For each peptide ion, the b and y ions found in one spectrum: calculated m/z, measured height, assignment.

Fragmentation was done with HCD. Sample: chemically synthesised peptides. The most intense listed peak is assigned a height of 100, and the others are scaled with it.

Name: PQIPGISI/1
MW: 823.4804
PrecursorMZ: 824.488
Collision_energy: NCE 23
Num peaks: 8
226.119 5 b2
339.203 13 b3
436.255 1 b4
486.292 100 y5
493.277 3 b5
599.376 12 y6
606.361 27 b6
693.393 8 b7

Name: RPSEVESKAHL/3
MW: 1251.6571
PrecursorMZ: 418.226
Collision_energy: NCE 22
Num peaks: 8
278.166 50 y5^2
392.222 33 y7^2
470.236 83 b4
555.325 50 y5
561.289 100 b10^2
569.304 33 b5
684.367 33 y6
698.347 33 b6

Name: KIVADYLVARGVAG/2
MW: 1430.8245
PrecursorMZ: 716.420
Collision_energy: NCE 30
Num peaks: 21
147.076 5 y2
246.145 1 y3
341.255 8 b3
412.292 22 b4
459.267 12 y5
527.319 21 b5
530.305 27 y6
565.340 7 b10^2
593.851 11 b11^2
629.373 61 y7
643.385 23 b12^2
678.904 10 b13^2
690.382 10 b6
742.457 44 y8
803.466 9 b7
902.535 6 b8
905.520 69 y9
973.572 4 b9
1020.547 100 y10
1129.673 4 b10
1285.763 2 b12

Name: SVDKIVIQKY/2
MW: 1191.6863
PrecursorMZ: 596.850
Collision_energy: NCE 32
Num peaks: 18
182.081 37 y1
187.108 40 b2
302.135 22 b3
310.176 100 y2
430.230 24 b4
438.235 18 y3
446.287 11 y7^2
503.800 21 y8^2
543.314 81 b5
551.319 27 y4
553.334 7 y9^2
642.382 87 b6
650.387 36 y5
755.466 56 b7
763.471 26 y6
883.525 24 b8
891.566 12 y7
1006.593 34 y8

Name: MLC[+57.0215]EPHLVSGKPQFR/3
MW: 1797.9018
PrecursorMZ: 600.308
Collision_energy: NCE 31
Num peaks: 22
175.119 8 y1
245.132 20 b2
274.153 4 y4^2
322.187 3 y2
384.662 1 b6^2
405.162 8 b3
410.227 4 y7^2
459.761 1 y8^2
516.303 3 y9^2
534.205 1 b4
547.299 31 y4
584.833 16 y10^2
633.359 79 y11^2
697.881 10 y12^2
732.415 11 y6
777.896 100 y13^2
819.447 36 y7
834.438 31 y14^2
918.516 31 y8
1031.600 15 y9
1168.659 3 y10
1265.711 5 y11

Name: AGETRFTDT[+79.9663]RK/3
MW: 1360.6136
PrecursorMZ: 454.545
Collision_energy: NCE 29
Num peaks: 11
129.066 56 b2
147.113 8 y1
258.108 5 b3
303.214 8 y2
484.228 8 y3
515.257 10 b5
552.763 25 y8^2
617.285 33 y9^2
645.796 100 y10^2
700.303 4 y5
878.400 9 b8

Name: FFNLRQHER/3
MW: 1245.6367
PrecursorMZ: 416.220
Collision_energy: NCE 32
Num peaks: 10
175.119 22 y1
295.144 2 b2
304.162 4 y2
363.194 3 y5^2
419.736 9 y6^2
441.220 5 y3
476.757 73 y7^2
550.291 100 y8^2
569.279 7 y4
943.490 2 b7

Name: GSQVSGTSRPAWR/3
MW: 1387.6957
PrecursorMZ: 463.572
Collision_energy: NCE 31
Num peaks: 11
145.061 6 b2
175.119 6 y1
273.119 6 b3
372.188 1 b4
386.714 3 y6^2
437.238 4 y7^2
465.749 21 y8^2
509.265 100 y9^2
529.288 8 y4
558.799 72 y10^2
622.828 21 y11^2

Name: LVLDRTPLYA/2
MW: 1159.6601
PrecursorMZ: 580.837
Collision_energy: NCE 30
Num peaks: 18
213.160 40 b2
253.118 48 y2
326.244 1 b3
349.713 1 b6^2
398.240 5 b7^2
454.782 4 b8^2
463.255 5 y4
536.313 3 b9^2
564.303 2 y5
597.372 3 b5
698.420 10 b6
720.404 6 y6
795.472 7 b7
835.431 19 y7
908.556 88 b8
948.515 100 y8
1047.583 8 y9
1071.620 3 b9